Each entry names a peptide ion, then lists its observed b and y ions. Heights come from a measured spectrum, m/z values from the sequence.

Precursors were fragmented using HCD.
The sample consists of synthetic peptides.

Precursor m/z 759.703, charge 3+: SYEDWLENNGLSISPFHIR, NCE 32
175.1190 29 y1
251.1026 68 b2
288.2030 19 y2
335.1952 16 y5(2+)
378.7112 14 y6(2+)
380.1452 9 b3
425.2619 16 y3
495.1722 18 b4
563.8220 5 y10(2+)
572.3303 9 y4
669.3831 85 y5
677.8649 13 y12(2+)
681.2515 9 b5
742.3862 25 y13(2+)
756.4152 100 y6
794.3356 7 b6
798.9283 20 y14(2+)
869.4992 36 y7
891.9680 14 y15(2+)
949.4814 14 y16(2+)
956.5312 89 y8
1014.0027 11 y17(2+)
1069.6152 13 y9
1126.6367 28 y10
1354.7227 9 y12
1483.7653 8 y13

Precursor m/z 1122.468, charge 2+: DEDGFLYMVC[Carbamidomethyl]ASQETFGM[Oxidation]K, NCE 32
147.1128 17 y1
245.0768 67 b2
294.1482 12 y2
351.1697 47 y3
360.1038 26 b3
417.1252 71 b4
498.2381 49 y4
564.1936 71 b5
599.2858 61 y5
677.2777 42 b6
728.3284 35 y6
840.3410 33 b7
856.3869 22 y7
943.4189 58 y8
971.3815 10 b8
1014.4561 41 y9
1070.4500 10 b9
1174.4867 100 y10
1273.5552 73 y11
1404.5956 59 y12
1567.6589 60 y13
1680.7430 13 y14

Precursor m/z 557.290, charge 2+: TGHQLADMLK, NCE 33
147.1128 70 y1
159.0764 12 b2
260.1969 27 y2
296.1353 46 b3
362.1747 6 b7(2+)
391.2374 25 y3
424.1939 24 b4
427.6949 3 b8(2+)
478.2551 100 y8(2+)
506.2643 11 y4
506.7658 29 y9(2+)
537.2780 13 b5
577.3014 20 y5
608.3151 12 b6
690.3855 37 y6
723.3420 26 b7
818.4440 28 y7
854.3825 23 b8
967.4666 9 b9

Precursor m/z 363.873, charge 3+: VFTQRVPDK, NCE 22
147.1128 8 y1
247.1441 6 b2
262.1397 1 y2
307.6847 1 y5(2+)
316.6794 1 b5(2+)
348.1918 2 b3
359.1925 7 y3
366.2136 1 b6(2+)
371.7140 3 y6(2+)
422.2378 89 y7(2+)
458.2609 1 y4
476.2504 1 b4
495.7720 100 y8(2+)
614.3621 2 y5
632.3515 4 b5
742.4206 2 y6
843.4683 1 y7

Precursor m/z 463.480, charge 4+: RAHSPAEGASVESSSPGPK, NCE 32
147.1128 26 y1
244.1656 25 y2
310.6668 22 b6(2+)
365.2044 13 b3
375.1881 30 b7(2+)
398.2398 54 y4
403.6988 100 b8(2+)
439.2174 53 b9(2+)
452.2365 17 b4
482.7334 62 b10(2+)
485.2718 15 y5
572.3038 21 y6
620.3263 16 b6
659.3359 82 y7
788.3785 60 y8
806.3904 15 b8
877.4275 15 b9

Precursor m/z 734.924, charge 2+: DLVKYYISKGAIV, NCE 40
118.0863 4 y1
229.1183 100 b2
231.1703 11 y2
328.1867 17 b3
456.2816 4 b4
487.3239 14 y5
574.3559 14 y6
584.3240 3 b10(2+)
619.3450 21 b5
619.8426 3 b11(2+)
687.4399 4 y7
782.4083 11 b6
850.5033 4 y8
895.4924 5 b7
1013.5666 3 y9
1141.6616 3 y10

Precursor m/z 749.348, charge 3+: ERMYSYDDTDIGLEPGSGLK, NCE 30
147.1128 27 y1
558.3246 100 y6
580.2548 18 b4
667.2868 8 b5
687.3672 21 y7
800.4512 21 y8
830.3502 22 b6
857.4727 100 y9
945.3771 12 b7
970.5568 9 y10
1060.4041 22 b8
1085.5837 6 y11
1276.4786 77 b10
1446.5842 8 b12

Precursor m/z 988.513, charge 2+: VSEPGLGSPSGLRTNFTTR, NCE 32
175.1190 16 y1
187.1077 2 b2
276.1666 3 y2
316.1503 2 b3
377.2143 3 y3
470.2245 2 b5
625.3360 9 y11(2+)
638.3256 2 y5
668.8521 2 y12(2+)
697.3628 3 y13(2+)
727.3621 3 b8
739.3734 7 y6
753.9048 3 y14(2+)
800.4099 2 b16(2+)
830.9419 100 y16(2+)
895.4632 5 y17(2+)
895.4744 5 y7
938.9792 5 y18(2+)
1237.6536 2 b13
1393.7183 1 y13
1801.9080 3 b18

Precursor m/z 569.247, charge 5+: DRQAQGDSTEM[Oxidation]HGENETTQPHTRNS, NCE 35
106.0499 10 y1
200.6006 5 b3(2+)
220.0928 1 y2
236.1192 9 b4(2+)
272.1353 17 b2
300.1484 15 b5(2+)
307.6539 7 y5(2+)
328.6592 7 b6(2+)
356.1803 54 y6(2+)
376.1939 6 y3
386.1726 3 b7(2+)
400.1939 57 b3
420.2096 3 y7(2+)
429.6887 2 b8(2+)
470.7334 7 y8(2+)
471.2310 87 b4
477.2416 17 y4
521.2573 11 y9(2+)
536.5767 8 y14(3+)
585.5886 10 y15(3+)
585.7785 5 y10(2+)
599.2896 23 b5
614.3005 14 y5
628.6027 21 y16(3+)
642.8000 6 y11(2+)
656.3110 15 b6
662.2853 27 y17(3+)
691.2960 27 y18(3+)
707.3213 3 y12(2+)
711.3533 100 y6
715.2917 2 b13(2+)
729.6383 9 y19(3+)
735.8320 12 y13(2+)
743.6418 5 b20(3+)
748.6454 27 y20(3+)
771.3380 10 b7
804.3615 16 y14(2+)
839.4119 9 y7
877.8792 3 y15(2+)
940.4595 8 y8
1041.5072 2 y9